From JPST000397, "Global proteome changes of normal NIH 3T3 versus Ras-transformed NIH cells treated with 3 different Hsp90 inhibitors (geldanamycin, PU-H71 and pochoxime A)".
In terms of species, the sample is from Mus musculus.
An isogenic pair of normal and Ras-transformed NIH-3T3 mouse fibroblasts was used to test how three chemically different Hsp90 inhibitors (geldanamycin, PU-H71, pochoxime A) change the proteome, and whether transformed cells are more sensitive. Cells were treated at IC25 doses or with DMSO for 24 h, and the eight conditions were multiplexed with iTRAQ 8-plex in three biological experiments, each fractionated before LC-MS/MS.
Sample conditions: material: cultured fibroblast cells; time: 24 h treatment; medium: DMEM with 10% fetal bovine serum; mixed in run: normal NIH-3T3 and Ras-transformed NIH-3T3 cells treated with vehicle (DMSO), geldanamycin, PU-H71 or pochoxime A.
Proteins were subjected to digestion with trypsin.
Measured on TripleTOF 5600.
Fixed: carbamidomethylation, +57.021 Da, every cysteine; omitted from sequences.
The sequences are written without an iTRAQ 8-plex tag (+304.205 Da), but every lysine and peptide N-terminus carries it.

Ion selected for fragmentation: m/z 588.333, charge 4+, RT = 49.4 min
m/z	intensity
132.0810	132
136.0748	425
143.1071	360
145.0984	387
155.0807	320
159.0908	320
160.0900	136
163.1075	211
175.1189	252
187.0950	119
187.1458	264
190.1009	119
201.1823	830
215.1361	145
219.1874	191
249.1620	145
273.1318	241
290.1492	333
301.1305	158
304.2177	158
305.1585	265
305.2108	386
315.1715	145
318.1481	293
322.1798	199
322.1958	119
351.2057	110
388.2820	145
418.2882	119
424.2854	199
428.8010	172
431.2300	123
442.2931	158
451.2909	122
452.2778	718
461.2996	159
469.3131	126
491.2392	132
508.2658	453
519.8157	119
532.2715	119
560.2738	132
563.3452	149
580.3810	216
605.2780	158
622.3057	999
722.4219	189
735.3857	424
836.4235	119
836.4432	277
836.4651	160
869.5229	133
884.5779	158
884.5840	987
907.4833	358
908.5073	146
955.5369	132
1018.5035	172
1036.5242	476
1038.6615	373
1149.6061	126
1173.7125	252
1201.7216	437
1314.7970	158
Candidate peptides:
1. FKPGYLEATLNWFR: very high
PTMs: only the fixed ones; Chemical formula: C99[13C]14H168N26[15N]2O26; Calculated monoisotopic mass: 2349.3095 Da; Matched intensity: 55%; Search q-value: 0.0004; Organism: Mus musculus; Residues the ladder does not order: P3-G4, W12-F13
Fragment matches: 136.0748 -> Y immonium, 155.0807 -> int PG, 159.0908 -> W immonium, 175.1189 -> y1, 301.1305 -> int NW, 305.1585 -> y2-NH3, 305.2108 -> cleaved tag, 424.2854 -> a1, 431.2300 -> int PGYL, 452.2778 -> b1, 491.2392 -> y3-NH3, 508.2658 -> y3, 560.2738 -> int PGYLE, 605.2780 -> y4-NH3, 622.3057 -> y4, 722.4219 -> b7++, 735.3857 -> y5, 836.4432 -> y6, 884.5840 -> b2, 907.4833 -> y7, 1018.5035 -> y8-H2O, 1036.5242 -> y8, 1038.6615 -> b4, 1149.6061 -> y9, 1201.7216 -> b5, 1314.7970 -> b6